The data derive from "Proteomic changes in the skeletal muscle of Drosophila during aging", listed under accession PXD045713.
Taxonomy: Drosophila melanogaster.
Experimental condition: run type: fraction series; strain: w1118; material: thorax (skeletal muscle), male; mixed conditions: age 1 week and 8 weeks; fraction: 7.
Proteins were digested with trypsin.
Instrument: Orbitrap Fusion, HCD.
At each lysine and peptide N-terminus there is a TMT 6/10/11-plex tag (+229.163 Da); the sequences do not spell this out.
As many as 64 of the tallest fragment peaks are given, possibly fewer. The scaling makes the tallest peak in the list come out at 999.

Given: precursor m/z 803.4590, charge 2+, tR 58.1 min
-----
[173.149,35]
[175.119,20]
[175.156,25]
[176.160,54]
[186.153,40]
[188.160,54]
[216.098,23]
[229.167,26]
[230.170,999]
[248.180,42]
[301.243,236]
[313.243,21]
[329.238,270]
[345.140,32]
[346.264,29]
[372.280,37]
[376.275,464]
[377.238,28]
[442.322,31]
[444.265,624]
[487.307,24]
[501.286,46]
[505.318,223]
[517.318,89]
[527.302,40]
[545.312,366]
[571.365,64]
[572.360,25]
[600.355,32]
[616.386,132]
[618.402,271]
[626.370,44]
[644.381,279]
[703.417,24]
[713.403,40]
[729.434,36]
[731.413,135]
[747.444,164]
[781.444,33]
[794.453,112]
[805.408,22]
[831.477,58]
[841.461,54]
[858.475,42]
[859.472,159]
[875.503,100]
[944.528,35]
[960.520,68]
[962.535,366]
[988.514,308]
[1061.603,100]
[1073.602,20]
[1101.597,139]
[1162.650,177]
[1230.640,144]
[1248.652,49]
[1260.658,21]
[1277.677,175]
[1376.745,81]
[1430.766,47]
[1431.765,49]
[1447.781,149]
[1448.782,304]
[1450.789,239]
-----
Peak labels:
mz,ion
376.28,y1+
505.32,y2+
618.40,y3+
747.44,y4+
875.50,y5+
962.54,y6+
1061.60,y7+
1162.65,y8+
1277.68,y9+
329.24,b1+
444.27,b2+
545.31,b3+
644.38,b4+
731.41,b5+
859.47,b6+
988.51,b7+
1101.60,b8+
1230.64,b9+
487.31,y2-H2O+
729.43,y4-H2O+
858.48,y5-NH3+
944.53,y6-H2O+
1260.66,y9-NH3+
527.30,b3-H2O+
626.37,b4-H2O+
713.40,b5-H2O+
841.46,b6-H2O+
301.24,a1+
517.32,a3+
616.39,a4+
703.42,a5+
831.48,a6+
960.52,a7+
1073.60,a8+
794.45,precursor-H2O++
216.10,internal-SQ
345.14,internal-SQE
230.17,tag ion
Leading candidate: VDTVSQELEK
Probability: 0.99
Modifications: only the fixed ones; Calculated monoisotopic mass: 1604.9027 Da; Precursor mass error: +0.5 ppm; Share of listed intensity explained: 81%; Bonds covered: 9 of 9; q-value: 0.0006; Protein match: Exocyst complex component 3 (Sec6, Q9V8K2); Taxon: Drosophila melanogaster